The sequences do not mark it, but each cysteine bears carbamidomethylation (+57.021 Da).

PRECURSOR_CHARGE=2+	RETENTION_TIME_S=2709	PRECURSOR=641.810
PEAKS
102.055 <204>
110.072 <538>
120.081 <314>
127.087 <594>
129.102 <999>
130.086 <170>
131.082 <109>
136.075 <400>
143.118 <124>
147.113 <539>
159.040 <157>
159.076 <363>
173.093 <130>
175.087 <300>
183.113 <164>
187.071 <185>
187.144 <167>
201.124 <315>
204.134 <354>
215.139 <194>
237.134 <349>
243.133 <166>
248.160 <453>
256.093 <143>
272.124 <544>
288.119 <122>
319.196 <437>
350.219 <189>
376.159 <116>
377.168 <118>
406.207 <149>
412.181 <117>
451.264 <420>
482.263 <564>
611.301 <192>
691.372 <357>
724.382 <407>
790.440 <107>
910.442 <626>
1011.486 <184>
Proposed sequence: [Carbamyl]-DLTGELEYATK
ID confidence: 99%
Lower-ranked matches: none found
PTMs: carbamylation on the N-terminus | Molecular formula: C55H87N13O22 | Share of listed intensity explained: 51% | Taxon: Homo sapiens | Precursor neutral mass: 1281.605 Da
Fragment matches:
102.055,imm(E)
129.102,y1-H2O
130.086,y1-NH3
136.075,imm(Y)
147.113,y1
159.040,b1
248.160,y2
272.124,b2
288.119,internal-TGE
319.196,y3
412.181,b4-H2O
482.263,y4
611.301,y5
724.382,y6
910.442,y8
1011.486,y9

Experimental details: Organism: Homo sapiens. Proteolytic enzyme: trypsin. Precursor fragmentation: HCD.